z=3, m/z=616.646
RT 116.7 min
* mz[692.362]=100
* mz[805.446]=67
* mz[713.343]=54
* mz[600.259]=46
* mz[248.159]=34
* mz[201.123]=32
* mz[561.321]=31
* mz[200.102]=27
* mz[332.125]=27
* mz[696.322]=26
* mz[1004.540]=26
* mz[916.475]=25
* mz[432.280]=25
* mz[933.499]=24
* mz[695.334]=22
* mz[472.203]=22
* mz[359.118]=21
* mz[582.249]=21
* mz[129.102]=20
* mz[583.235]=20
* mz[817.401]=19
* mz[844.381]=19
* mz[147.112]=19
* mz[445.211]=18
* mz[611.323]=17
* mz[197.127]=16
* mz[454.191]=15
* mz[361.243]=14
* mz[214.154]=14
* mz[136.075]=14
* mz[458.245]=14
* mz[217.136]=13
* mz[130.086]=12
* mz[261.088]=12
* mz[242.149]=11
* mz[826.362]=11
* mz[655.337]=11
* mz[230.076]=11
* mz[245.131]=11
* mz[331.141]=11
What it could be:
* QINDEIMAQIMEAITK [near certain]
PTMs: none
Calculated mass: 1846.9169 Da
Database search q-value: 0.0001
Stretches of unproven order: Q1-I2, N3-E5
Labelled peaks:
* 129.102 = y1-H2O
* 130.086 = y1-NH3
* 147.112 = y1
* 200.102 = AQ internal
* 214.154 = a2
* 217.136 = IM-CO internal
* 230.076 = ND internal
* 242.149 = b2
* 245.131 = IM internal
* 248.159 = y2
* 261.088 = ME internal
* 331.141 = MAQ internal
* 332.125 = MEA internal
* 359.118 = NDE internal
* 361.243 = y3
* 432.280 = y4
* 445.211 = EIMA internal
* 454.191 = b4-NH3
* 458.245 = y8-H2O²⁺
* 472.203 = INDE internal
* 561.321 = y5
* 582.249 = b5-H2O
* 583.235 = b5-NH3
* 600.259 = b5
* 692.362 = y6
* 695.334 = b6-H2O
* 696.322 = b6-NH3
* 713.343 = b6
* 805.446 = y7
* 844.381 = b7
* 916.475 = y8-NH3
* 933.499 = y8
* 1004.540 = y9

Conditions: Proteins were digested with trypsin.